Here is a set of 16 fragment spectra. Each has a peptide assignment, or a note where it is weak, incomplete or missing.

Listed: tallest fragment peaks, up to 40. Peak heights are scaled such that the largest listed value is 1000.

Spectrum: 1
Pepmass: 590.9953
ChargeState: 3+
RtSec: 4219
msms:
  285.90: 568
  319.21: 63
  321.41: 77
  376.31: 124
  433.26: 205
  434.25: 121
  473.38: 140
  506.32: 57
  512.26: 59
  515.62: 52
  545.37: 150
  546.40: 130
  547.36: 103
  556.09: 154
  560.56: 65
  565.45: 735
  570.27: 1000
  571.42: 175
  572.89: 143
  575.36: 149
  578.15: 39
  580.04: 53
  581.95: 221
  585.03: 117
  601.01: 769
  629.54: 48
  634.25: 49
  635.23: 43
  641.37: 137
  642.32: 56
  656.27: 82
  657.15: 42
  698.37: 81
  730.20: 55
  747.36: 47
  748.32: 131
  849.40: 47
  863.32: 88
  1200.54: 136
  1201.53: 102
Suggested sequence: (tmt)-DLSPSEGDVAPPK(tmt) at M+1, probability 0.99
Formula: C72[13C]8H130N16[15N]2O26 | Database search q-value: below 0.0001 | From protein: Capping protein inhibiting regulator of actin like (Cracdl, E9Q3M9) | Neutral mass: 1769.964 Da (M+1 peak)
Peak labels: 570.27 is y3; 601.01 is b10^2; 565.45 is b9^2; 285.90 is y3^2; 571.42 is y3 isotope; 545.37 is b3; 473.38 is y2; 641.37 is y4; 1200.54 is b10; 376.31 is y1; 585.03 is parent-18^3; 1201.53 is b10 isotope; 321.41 is y4^2; 512.26 is y8-18^2; 515.62 is b8^2

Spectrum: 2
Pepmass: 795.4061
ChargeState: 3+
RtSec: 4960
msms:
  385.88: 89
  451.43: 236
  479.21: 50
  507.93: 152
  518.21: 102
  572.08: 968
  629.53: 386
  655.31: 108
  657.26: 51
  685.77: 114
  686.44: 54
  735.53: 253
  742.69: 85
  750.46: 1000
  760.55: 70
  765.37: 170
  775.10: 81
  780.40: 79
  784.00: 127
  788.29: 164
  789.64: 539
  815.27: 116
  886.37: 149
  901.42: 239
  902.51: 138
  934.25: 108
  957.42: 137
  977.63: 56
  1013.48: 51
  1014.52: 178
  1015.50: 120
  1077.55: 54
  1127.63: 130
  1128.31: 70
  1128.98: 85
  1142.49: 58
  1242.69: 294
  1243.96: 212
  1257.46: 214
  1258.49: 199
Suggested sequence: (tmt)-C(cam)SPTLLLLN(deam)GQAAC(cam)HSAQGR, probability 0.99
Formula: C96[13C]4H167N30[15N]O32S2 | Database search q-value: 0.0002 | From protein: Coatomer subunit epsilon (Cope, O89079) | Neutral mass: 2383.196 Da
Peak labels: 572.08 is y11^2; 789.64 is parent-18^3; 629.53 is y12^2; 1242.69 is b9; 901.42 is b6; 1257.46 is y12; 1258.49 is y12 isotope; 1014.52 is b7; 788.29 is b5; 507.93 is b7^2; 886.37 is y8; 902.51 is b6 isotope; 957.42 is y9; 1127.63 is b8; 1015.50 is b7 isotope; 815.27 is y7; 685.77 is y13^2; 655.31 is y6; 934.25 is b15^2; 518.21 is y5; 742.69 is y14^2; 1142.49 is y11; 977.63 is b16^2; 1013.48 is b17^2; 657.26 is b4-18; 479.21 is y9^2

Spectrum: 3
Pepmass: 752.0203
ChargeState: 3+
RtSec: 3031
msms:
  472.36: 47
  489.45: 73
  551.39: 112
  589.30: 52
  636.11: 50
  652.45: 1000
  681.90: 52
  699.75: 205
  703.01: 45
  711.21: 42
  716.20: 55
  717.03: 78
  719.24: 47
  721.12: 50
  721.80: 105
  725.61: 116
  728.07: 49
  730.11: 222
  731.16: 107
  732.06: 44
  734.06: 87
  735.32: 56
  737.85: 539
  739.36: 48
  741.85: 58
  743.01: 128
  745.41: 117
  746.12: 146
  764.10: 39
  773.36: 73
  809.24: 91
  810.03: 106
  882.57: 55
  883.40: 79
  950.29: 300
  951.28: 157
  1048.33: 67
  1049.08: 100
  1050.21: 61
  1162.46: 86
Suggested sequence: (tmt)-SEQLREESDGEQFPGC(cam)R at M+1, probability 0.70
Neutral mass: 2253.039 Da (M+1 peak)
Peak labels: 652.45 is b9^2; 950.29 is y8; 951.28 is y8 isotope; 745.41 is b11^2; 551.39 is b7^2; 809.24 is b12^2; 636.11 is y5

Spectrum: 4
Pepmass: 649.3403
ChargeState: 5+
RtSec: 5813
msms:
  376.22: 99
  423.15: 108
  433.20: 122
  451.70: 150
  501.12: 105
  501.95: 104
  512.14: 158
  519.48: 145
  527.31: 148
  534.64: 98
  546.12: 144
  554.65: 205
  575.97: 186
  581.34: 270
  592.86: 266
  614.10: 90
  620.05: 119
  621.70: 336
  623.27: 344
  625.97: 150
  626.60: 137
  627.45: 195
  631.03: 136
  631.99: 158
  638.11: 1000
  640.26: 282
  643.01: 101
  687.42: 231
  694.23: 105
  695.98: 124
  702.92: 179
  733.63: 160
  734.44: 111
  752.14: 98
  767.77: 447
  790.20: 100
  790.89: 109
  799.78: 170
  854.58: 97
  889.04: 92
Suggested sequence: (tmt)-FVHLDNLPEDGLQC(cam)VLC(cam)VGHQFGK(tmt) at M+2, probability 0.98
Formula: C139[13C]8H228N36[15N]2O40S2 | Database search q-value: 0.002 | Neutral mass: 3241.665 Da (M+2 peak)
Peak labels: 638.11 is y9^2; 767.77 is y11^2; 433.20 is y2; 376.22 is y1; 854.58 is b13^2

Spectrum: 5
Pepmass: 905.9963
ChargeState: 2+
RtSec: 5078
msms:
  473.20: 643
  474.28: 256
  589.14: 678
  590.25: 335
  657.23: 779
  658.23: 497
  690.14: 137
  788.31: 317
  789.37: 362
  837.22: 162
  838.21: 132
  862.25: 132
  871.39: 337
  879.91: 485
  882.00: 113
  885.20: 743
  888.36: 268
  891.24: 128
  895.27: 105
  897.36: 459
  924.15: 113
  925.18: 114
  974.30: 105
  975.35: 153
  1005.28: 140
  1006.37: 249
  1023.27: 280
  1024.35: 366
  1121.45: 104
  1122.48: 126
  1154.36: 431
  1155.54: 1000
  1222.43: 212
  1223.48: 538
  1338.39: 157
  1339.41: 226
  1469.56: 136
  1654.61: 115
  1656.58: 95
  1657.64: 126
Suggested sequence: (tmt)-IMN(deam)TFSVMPSPK(tmt), probability 0.99
Formula: C76[13C]8H137N15[15N]2O22S2 | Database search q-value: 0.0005 | Neutral mass: 1809.978 Da
Peak labels: 657.23 is y4; 589.14 is b3; 473.20 is y2; 1154.36 is b8; 590.25 is b3 isotope; 788.31 is y5; 1023.27 is b7; 474.28 is y2 isotope; 1006.37 is b7-17; 1222.43 is y9; 837.22 is b5; 1338.39 is b10; 1005.28 is b7-18; 690.14 is b4; 924.15 is b6; 974.30 is y7; 1121.45 is y8

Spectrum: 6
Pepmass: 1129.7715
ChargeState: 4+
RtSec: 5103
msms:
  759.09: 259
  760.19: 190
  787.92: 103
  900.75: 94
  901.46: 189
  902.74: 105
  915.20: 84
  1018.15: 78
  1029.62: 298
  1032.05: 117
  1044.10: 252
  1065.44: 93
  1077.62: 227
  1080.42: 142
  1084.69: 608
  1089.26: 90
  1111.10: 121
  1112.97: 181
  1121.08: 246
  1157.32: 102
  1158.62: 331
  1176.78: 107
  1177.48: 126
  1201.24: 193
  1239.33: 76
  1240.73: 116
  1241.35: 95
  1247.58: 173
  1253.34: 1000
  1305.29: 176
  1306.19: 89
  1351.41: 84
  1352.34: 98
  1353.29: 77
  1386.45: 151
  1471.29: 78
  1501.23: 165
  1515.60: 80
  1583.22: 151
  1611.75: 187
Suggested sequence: (tmt)-SWGNNNYPQQRPEPYYQQQYTQYGHNQRPPYGYY at M+2, probability 0.65; (tmt)-SWGNNNYPQQ(deam)RPEPYYQQQYTQYGHNQRPPYGYY at M+1, probability 0.05
Neutral mass: 4515.057 Da (M+2 peak)
Peak labels for the leading candidate: 1386.45 is b20^2; 1240.73 is b18^2; 1176.78 is b17^2; 787.92 is b11^2; 1157.32 is y9; 1065.44 is b7; 915.20 is y7; 1351.41 is y11; 1018.15 is y16^2

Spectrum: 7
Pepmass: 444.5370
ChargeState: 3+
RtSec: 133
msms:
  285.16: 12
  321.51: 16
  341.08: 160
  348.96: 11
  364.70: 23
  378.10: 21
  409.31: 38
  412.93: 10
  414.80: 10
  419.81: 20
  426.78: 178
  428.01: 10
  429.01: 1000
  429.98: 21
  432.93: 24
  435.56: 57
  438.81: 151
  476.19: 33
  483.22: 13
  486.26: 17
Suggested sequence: (tmt)-HC(cam)NSQN(deam)GER, probability 0.90
Formula: C48[13C]4H83N18[15N]O20S | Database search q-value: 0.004 | From protein: Cytosolic acyl coenzyme A thioester hydrolase (Acot7, Q91V12) | Neutral mass: 1330.589 Da
Peak labels: 429.01 is b5^2; 438.81 is parent-18^3; 476.19 is y4; 364.70 is b4^2

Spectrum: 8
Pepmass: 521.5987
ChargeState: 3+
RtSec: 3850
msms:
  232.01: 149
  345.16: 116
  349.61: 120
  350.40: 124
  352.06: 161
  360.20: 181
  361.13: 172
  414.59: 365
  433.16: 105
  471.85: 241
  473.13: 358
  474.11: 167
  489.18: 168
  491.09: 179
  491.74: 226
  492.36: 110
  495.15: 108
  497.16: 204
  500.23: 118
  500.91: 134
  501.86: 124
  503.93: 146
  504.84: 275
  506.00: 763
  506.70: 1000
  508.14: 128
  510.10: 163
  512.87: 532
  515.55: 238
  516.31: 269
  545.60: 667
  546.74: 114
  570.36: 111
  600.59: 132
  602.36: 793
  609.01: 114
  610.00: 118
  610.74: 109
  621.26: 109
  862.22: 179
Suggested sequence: (tmt)-DPQQEDFLQGR at M+1, probability 0.98
Formula: C64[13C]4H105N18[15N]O23 | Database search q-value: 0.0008 | From protein: E3 ubiquitin-protein ligase UBR4 (Ubr4, A2AN08) | Neutral mass: 1561.774 Da (M+1 peak)
Peak labels: 545.60 is b7^2; 414.59 is b5^2; 473.13 is y4; 471.85 is b6^2; 515.55 is parent-18^3; 497.16 is y8^2; 360.20 is y3; 232.01 is y2; 345.16 is b1; 570.36 is b3; 433.16 is y7^2

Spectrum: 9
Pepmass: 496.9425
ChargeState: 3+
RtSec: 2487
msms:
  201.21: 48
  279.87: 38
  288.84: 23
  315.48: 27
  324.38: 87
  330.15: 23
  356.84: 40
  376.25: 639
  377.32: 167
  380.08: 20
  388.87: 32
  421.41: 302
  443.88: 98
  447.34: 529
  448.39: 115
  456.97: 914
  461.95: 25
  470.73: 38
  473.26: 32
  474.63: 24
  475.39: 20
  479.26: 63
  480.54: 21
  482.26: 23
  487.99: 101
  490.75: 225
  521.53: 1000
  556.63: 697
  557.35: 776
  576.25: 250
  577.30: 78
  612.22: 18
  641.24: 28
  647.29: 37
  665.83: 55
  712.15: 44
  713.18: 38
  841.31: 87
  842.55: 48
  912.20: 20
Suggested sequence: (tmt)-GDAPAAEAEAK(tmt) at M+1, probability 0.99
Formula: C58[13C]8H108N14[15N]2O22 | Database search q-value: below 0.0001 | From protein: Neuromodulin (Gap43, P06837) | Neutral mass: 1487.806 Da (M+1 peak)
Peak labels: 521.53 is b9^2; 456.97 is b8^2; 556.63 is b10^2; 376.25 is y1; 447.34 is y2; 421.41 is b7^2; 576.25 is y3; 490.75 is parent-18^3; 377.32 is y1 isotope; 448.39 is y2 isotope; 324.38 is y4^2; 841.31 is b7; 577.30 is y3 isotope; 712.15 is b6; 356.84 is b6^2; 647.29 is y4; 473.26 is b3; 388.87 is y5^2; 641.24 is b5; 288.84 is y3^2; 912.20 is b8

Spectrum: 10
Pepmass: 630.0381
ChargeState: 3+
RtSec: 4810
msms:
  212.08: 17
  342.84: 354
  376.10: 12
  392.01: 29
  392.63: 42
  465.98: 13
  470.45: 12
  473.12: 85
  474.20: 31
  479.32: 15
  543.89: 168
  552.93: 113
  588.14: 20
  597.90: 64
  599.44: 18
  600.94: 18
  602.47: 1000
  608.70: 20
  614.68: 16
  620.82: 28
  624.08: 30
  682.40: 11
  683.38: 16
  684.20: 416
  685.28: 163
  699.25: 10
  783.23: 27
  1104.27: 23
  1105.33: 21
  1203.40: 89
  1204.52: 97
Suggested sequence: (tmt)-SLPTDLTFVPNPK(tmt) at M+1, probability 0.85
Formula: C82[13C]8H145N17[15N]2O24 | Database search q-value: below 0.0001 | From protein: Mast/stem cell growth factor receptor Kit (Kit, P05532) | Neutral mass: 1887.092 Da (M+1 peak)
Peak labels: 602.47 is b9^2; 684.20 is y4; 342.84 is y4^2; 543.89 is b8-18^2; 685.28 is y4 isotope; 552.93 is b8^2; 1203.40 is b9; 473.12 is y2; 392.63 is y5^2; 474.20 is y2 isotope; 783.23 is y5; 1104.27 is b8; 376.10 is y1

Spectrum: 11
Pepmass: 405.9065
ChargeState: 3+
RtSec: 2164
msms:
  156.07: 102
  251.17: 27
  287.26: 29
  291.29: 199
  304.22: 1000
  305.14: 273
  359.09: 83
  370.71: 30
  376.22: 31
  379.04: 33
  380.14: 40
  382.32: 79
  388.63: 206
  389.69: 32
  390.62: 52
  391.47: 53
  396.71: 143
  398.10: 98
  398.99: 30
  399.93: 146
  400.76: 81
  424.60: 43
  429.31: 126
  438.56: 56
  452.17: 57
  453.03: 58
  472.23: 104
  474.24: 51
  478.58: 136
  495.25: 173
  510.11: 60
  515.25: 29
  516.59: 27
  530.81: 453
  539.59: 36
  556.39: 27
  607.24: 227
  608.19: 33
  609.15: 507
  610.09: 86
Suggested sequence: (tmt)-ELHPGLLAH, probability 0.99
Formula: C53[13C]4H91N14[15N]O14 | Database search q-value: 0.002 | From protein: Arf-GAP with coiled-coil, ANK repeat and PH domain-containing protein (Acap3, Q6NXL5) | Neutral mass: 1214.698 Da | Termini: one end was not made by the enzyme
Peak labels: 304.22 is y6^2; 609.15 is b3; 530.81 is b8^2; 607.24 is y6; 495.25 is b7^2; 399.93 is parent-18^3; 429.31 is y8^2; 472.23 is b2; 156.07 is y1; 610.09 is b3 isotope; 359.09 is b1; 382.32 is b5^2; 510.11 is y5; 453.03 is y4; 608.19 is y6 isotope

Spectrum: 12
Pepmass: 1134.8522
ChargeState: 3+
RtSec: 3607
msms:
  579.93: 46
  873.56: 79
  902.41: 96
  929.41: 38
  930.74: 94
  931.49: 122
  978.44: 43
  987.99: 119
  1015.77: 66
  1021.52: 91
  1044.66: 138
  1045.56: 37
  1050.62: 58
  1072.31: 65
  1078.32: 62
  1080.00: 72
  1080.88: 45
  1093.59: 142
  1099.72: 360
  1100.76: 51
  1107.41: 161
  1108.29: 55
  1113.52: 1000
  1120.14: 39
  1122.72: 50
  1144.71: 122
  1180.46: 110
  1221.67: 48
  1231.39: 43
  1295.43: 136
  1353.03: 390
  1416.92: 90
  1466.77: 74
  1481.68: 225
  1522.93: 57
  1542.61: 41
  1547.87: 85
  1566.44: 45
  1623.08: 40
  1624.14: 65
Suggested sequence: (tmt)-SEEK(tmt)PETVEEEDRAAEATEDQETSM(ox)S at M+1, probability 0.90
Formula: C131[13C]8H223N33[15N]2O61S | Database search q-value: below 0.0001 | From protein: Caytaxin (Atcay, Q8BHE3) | Neutral mass: 3401.535 Da (M+1 peak)
Peak labels: 1113.52 is y20-18^2; 1353.03 is b20^2; 1099.72 is b25^3; 1481.68 is b22^2; 1044.66 is b14^2; 1295.43 is b19^2; 1144.71 is b16^2; 987.99 is b22^3; 1180.46 is b17^2; 902.41 is b20^3; 930.74 is b12^2; 1021.52 is b23^3; 1416.92 is b21^2; 873.56 is b11^2; 1080.00 is b15^2; 1050.62 is b24^3; 1522.93 is b23-18^2; 1122.72 is y20^2; 1221.67 is b18-18^2; 579.93 is b6^2; 1566.44 is b24-18^2

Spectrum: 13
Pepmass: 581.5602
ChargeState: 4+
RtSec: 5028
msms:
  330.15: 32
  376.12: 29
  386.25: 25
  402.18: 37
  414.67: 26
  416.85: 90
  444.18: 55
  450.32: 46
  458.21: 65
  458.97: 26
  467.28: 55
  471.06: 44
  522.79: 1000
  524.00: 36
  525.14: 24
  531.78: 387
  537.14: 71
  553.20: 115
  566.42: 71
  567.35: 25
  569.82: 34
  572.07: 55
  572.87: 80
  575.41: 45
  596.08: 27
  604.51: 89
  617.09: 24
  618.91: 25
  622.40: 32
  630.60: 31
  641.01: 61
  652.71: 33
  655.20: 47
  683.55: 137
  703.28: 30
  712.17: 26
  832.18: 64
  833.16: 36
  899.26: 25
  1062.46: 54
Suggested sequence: (tmt)-DLLVTGAYEITDQSGGAGGLR at M+1, probability 0.90
Formula: C97[13C]4H165N26[15N]O35 | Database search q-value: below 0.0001 | Neutral mass: 2322.212 Da (M+1 peak)
Peak labels: 531.78 is b8^2; 553.20 is b3-18; 566.42 is y12^2; 458.21 is b2; 1062.46 is b8; 402.18 is y4

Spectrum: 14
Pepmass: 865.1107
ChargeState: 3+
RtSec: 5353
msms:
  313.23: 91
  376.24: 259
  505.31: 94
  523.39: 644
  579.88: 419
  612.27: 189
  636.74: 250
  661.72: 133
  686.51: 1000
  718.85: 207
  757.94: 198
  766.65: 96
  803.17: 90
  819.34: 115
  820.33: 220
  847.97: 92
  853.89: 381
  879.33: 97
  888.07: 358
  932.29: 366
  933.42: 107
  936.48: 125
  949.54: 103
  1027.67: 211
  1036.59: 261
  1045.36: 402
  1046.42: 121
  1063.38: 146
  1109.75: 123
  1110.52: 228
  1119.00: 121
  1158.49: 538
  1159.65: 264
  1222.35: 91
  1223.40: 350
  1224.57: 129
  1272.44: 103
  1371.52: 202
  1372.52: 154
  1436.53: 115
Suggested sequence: (tmt)-GQC(cam)DLELINVC(cam)NENS(-h2o)LFK(tmt), probability 0.80; (tmt)-GQC(cam)DLELINVC(cam)NE(-h2o)NSLFK(tmt), probability 0.05
Neutral mass: 2592.310 Da
Peak labels for the leading candidate: 686.51 is b10^2; 523.39 is y2; 1158.49 is b8; 579.88 is b8^2; 1045.36 is b7; 932.29 is b6; 888.07 is b13^2; 1159.65 is b8 isotope; 376.24 is y1; 636.74 is b9^2; 718.85 is y10^2; 1371.52 is b10; 1372.52 is b10 isotope; 661.72 is y9^2; 1109.75 is b17^2; 1046.42 is b7 isotope; 819.34 is y5; 933.42 is b6 isotope; 1272.44 is b9; 766.65 is b11^2 or y11-17^2; 505.31 is y2-18; 1222.35 is y8; 803.17 is b5

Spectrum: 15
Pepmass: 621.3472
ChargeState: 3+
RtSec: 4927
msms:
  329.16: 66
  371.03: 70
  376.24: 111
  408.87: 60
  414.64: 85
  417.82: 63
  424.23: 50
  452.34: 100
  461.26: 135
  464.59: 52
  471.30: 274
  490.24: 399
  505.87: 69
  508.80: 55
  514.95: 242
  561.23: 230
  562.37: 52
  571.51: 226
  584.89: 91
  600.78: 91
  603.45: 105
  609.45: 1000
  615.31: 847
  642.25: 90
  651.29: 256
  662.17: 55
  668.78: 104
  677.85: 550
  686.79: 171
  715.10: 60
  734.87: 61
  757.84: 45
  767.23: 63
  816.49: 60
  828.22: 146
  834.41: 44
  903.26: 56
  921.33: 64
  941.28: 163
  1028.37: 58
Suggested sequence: (tmt)-NEELLLSN(deam)GTANK(tmt), probability 0.90
Formula: C74[13C]8H138N18[15N]2O28 | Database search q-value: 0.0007 | From protein: CUGBP Elav-like family member 2 (Celf2, Q9Z0H4) | Neutral mass: 1861.020 Da
Peak labels: 615.31 is parent-18^3; 677.85 is b11-18^2; 490.24 is y2; 471.30 is b6^2; 651.29 is b10^2; 514.95 is b7^2; 561.23 is y3; 941.28 is b6; 828.22 is b5; 461.26 is y7^2; 376.24 is y1; 452.34 is y7-18^2; 600.78 is b9^2; 642.25 is b10-18^2; 414.64 is b5^2; 505.87 is b7-18^2; 921.33 is y7; 417.82 is y6^2; 734.87 is b12-18^2; 715.10 is b4; 1028.37 is b7; 662.17 is y4; 508.80 is y8-18^2; 562.37 is y3 isotope; 834.41 is y6

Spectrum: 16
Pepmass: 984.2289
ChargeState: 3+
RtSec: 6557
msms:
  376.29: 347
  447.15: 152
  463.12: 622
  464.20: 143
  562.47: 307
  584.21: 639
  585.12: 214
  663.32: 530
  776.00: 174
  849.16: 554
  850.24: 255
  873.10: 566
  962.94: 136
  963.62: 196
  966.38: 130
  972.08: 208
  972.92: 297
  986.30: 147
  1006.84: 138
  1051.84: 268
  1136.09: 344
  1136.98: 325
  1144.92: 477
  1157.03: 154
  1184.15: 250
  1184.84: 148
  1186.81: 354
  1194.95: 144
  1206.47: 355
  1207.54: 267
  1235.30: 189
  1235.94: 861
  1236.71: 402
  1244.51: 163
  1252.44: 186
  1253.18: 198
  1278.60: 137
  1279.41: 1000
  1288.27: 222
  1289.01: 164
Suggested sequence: (tmt)-LLQPPAPIM(ox)PLDTNW(diox)PLLTVSK(tmt), probability 0.30
Neutral mass: 2949.665 Da
Peak labels: 584.21 is b3; 463.12 is y2; 873.10 is y13^2; 849.16 is b6; 663.32 is y4; 1144.92 is b18^2; 1206.47 is b9; 376.29 is y1; 562.47 is y3; 1051.84 is y16^2; 1207.54 is b9 isotope; 850.24 is b6 isotope; 1184.15 is y19^2; 1288.27 is b21^2; 585.12 is b3 isotope; 1244.51 is b20^2; 986.30 is y7; 1194.95 is b19^2; 464.20 is y2 isotope

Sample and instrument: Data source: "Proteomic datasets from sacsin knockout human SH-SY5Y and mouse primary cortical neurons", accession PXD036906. The biological source of the sample is Mus musculus. Proteins were digested with trypsin. Which fragmentation method? CID. Fragment tolerance: 0.5 m/z.